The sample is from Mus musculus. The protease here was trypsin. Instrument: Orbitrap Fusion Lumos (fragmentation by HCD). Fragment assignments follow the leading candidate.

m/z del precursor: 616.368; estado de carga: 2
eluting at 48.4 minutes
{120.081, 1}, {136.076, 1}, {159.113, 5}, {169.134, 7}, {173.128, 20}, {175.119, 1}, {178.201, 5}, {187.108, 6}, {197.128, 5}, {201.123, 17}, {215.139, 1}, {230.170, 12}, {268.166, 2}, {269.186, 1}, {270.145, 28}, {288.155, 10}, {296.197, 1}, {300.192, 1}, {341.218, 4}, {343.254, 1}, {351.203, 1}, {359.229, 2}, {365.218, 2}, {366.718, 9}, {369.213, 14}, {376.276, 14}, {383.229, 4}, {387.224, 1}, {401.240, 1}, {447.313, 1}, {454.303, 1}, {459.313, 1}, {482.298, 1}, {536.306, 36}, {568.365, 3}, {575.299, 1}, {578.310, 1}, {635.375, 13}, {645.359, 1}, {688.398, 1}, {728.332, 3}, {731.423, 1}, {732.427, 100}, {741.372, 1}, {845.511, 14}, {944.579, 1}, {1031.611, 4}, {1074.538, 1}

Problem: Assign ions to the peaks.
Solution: 376.276 y1, 536.306 y2, 635.375 y3, 732.427 y4, 366.718 y4++, 845.511 y5, 944.579 y6, 1031.611 y7, 201.123 b2, 288.155 b3, 387.224 b4, 270.145 b3-H2O, 369.213 b4-H2O, 482.298 b5-H2O, 173.128 a2, 359.229 a4, 159.113 internal-VS-CO, 169.134 internal-PV-CO, 187.108 internal-VS, 197.128 internal-PV, 300.192 internal-SVL, 230.170 whole tag

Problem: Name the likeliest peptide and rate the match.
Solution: TVSVLPVC[Carbamidomethyl]K[TMT6plex] - 0.99

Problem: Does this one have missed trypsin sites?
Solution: No, none.

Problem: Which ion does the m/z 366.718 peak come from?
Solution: m/z 366.718 is y4++: the last 4 residues (PVCK), charge 2+.